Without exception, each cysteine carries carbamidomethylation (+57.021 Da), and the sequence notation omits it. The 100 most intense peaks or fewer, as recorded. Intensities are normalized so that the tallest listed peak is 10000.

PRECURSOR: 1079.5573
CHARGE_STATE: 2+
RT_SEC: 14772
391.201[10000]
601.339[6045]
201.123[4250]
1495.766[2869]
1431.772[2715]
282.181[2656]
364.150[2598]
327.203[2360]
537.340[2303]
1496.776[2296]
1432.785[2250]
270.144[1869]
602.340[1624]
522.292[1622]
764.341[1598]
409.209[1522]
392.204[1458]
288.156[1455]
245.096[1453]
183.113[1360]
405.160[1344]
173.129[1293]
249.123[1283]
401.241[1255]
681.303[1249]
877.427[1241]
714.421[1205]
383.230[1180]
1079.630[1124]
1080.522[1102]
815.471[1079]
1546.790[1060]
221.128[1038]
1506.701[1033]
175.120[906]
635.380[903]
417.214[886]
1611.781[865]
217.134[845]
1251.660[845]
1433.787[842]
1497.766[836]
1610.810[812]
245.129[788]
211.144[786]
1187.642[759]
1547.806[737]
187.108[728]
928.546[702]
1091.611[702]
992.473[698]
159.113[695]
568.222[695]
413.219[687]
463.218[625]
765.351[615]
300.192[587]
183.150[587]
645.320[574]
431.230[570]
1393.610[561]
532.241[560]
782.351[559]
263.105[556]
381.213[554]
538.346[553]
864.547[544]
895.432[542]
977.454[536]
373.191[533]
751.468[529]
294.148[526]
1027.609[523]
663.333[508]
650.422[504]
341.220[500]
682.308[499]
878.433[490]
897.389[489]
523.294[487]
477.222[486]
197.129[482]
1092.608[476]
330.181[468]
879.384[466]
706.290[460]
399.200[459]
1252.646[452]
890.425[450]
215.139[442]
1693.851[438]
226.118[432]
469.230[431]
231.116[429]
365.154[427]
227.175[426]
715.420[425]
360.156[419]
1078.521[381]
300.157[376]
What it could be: {"ISVTFDPFCYLTLPLPM(ox)K": 0.99}
Modified residues: oxidation on M17; Calculated mass: 2157.0890 Da; Intensity explained: 65%; Bonds covered: 13 of 17; Measured neutral mass: 2157.100 Da
Fragment assignments:
391.201,y3
601.339,y5
201.123,b2
1495.766,y12
1431.772,y12-CH4SO
282.181,b3-H2O
364.150,internal-TFD
327.203,y3-CH4SO
537.340,y5-CH4SO
1496.776,y12 13C
1432.785,y12-CH4SO 13C
270.144,internal-SVT-H2O
602.340,y5 13C
392.204,y3 13C
288.156,internal-SVT
183.113,b2-H2O
405.160,internal-PFC
173.129,a2
401.241,b4
681.303,internal-PFCYL
714.421,y6
383.230,b4-H2O
815.471,y7
1546.790,y13-CH4SO
1251.660,y10
1433.787,y12-CH4SO 13C2
1610.810,y13
1187.642,y10-CH4SO
1547.806,y13-CH4SO 13C
928.546,y8
1091.611,y9
568.222,internal-PFCY
463.218,internal-VTFD
300.192,b3
645.320,b6-H2O
782.351,internal-PFCYLT
538.346,y5-CH4SO 13C
373.191,y3-H2O
751.468,y7-CH4SO
294.148,y2
663.333,b6
650.422,y6-CH4SO
682.308,internal-PFCYL 13C
1092.608,y9 13C
365.154,internal-TFD 13C
715.420,y6 13C
360.156,internal-FDP

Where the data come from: This sample is of Homo sapiens origin. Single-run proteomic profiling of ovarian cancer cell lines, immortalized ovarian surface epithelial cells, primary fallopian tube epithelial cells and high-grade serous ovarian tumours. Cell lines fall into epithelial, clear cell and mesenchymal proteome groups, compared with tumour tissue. Recorded for this sample: material: cell line; strain: HEYA8. Digestion: trypsin. Fragmented using HCD.